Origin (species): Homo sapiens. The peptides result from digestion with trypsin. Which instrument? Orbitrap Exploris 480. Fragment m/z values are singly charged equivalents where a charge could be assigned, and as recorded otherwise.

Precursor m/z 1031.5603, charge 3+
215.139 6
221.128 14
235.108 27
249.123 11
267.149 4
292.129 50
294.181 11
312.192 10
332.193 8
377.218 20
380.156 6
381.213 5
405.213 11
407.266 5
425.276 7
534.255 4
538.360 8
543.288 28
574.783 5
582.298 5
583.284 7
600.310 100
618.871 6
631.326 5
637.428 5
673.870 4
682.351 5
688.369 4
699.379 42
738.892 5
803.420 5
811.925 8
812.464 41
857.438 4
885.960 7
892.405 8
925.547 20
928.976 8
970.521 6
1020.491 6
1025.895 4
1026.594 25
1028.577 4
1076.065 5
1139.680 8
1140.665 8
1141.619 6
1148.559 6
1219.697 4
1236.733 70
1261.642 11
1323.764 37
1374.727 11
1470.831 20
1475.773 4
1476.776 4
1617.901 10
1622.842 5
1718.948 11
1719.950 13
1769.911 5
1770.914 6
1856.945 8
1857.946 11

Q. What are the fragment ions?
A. 332.193 [y4]; 543.288 [y6 +PN]; 600.310 [y7 +G]; 699.379 [y8 +V]; 812.464 [y9 +L]; 925.547 [y10 +I]; 1026.594 [y11 +T]; 1139.680 [y12 +L]; 1236.733 [y13 +P]; 618.871 [y13 2+]; 1323.764 [y14 +S]; 1470.831 [y15 +F]; 1617.901 [y16 +F]; 1718.948 [y17 +T]; 235.108 [b2 +SF]; 292.129 [b3 +G]; 405.213 [b4 +I]; 534.255 [b5 +E]; 892.405 [b8 +DKD]; 1020.491 [b9 +K]; 1148.559 [b10 +Q]; 574.783 [b10 2+]; 1261.642 [b11 +I]; 631.326 [b11 2+]; 1374.727 [b12 +I]; 1475.773 [b13 +T]; 1622.842 [b14 +F]; 811.925 [b14 2+]; 1769.911 [b15 +F]; 1856.945 [b16 +S]; 928.976 [b16 2+]; 583.284 [y7-NH3]; 682.351 [y8-NH3]; 1219.697 [y13-NH3]; 1028.577 [y20-NH3 2+]; 377.218 [a4]; 1025.895 [precursor-NH3 3+]; 215.139 [internal-IT]; 221.128 [internal-TF-CO]; 249.123 [internal-TF]; 294.181 [internal-PLT-H2O]; 312.192 [internal-PLT]; 425.276 [internal-PLTI]; 538.360 [internal-PLTIL]; 637.428 [internal-PLTILV]; 1476.776 [b13 isotope]; 1719.950 [y17 isotope]; 1770.914 [b15 isotope]; 1857.946 [b16 isotope]

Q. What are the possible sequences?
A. SFGIEDKDKQIITFFSPLTILVGPNGAGK (0.99)

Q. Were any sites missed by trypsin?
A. After K7 and K9; 2 in total.

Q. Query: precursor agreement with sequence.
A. Theory gives m/z 1031.5604; the error is then -0.1 ppm.

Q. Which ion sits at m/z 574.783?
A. m/z 574.783 is b10 2+: the first 10 residues (SFGIEDKDKQ), charge 2+.

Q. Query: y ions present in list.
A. y4, y6, y7, y8, y9, y10, y11, y12, y13, y14, y15, y16 and y17.